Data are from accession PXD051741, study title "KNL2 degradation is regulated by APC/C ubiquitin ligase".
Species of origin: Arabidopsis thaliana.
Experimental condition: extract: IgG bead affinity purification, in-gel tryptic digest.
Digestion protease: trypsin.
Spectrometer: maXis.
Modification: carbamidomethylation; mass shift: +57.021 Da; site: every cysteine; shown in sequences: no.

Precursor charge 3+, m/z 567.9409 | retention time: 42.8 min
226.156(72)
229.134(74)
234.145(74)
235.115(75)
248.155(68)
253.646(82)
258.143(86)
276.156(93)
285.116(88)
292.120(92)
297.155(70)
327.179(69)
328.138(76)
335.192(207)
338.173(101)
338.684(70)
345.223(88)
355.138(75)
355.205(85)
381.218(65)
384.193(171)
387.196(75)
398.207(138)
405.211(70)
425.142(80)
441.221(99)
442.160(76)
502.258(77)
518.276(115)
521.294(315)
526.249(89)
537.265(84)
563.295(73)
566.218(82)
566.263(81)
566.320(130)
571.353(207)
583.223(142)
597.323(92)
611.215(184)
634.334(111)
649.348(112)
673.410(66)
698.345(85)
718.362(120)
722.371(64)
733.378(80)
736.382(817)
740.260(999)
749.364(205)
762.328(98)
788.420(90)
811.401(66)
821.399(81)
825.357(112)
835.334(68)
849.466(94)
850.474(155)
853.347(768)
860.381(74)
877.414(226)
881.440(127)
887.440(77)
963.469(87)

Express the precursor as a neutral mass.
1700.801 Da, where the mass equals 3 times (m/z − 1.00728).

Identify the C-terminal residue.
Lysine (K).

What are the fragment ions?
b(6) (740.26), y(7) (736.38), b(7) (853.35), y(5) (521.29), y(3) (335.19), b(5) (611.22), a(5) (583.22), y(7)-18 (718.36), y(6) (649.35), y(8) (849.47), b(4) (425.14), b(7)-18 (835.33)

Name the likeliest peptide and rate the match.
HGDDWELISQSVSTK
ID confidence: 0.99

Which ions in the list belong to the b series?
b4, b5, b6 and b7.

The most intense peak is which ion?
The m/z 740.260 peak is b(6), meaning the first 6 residues (HGDDWE), charge 1+.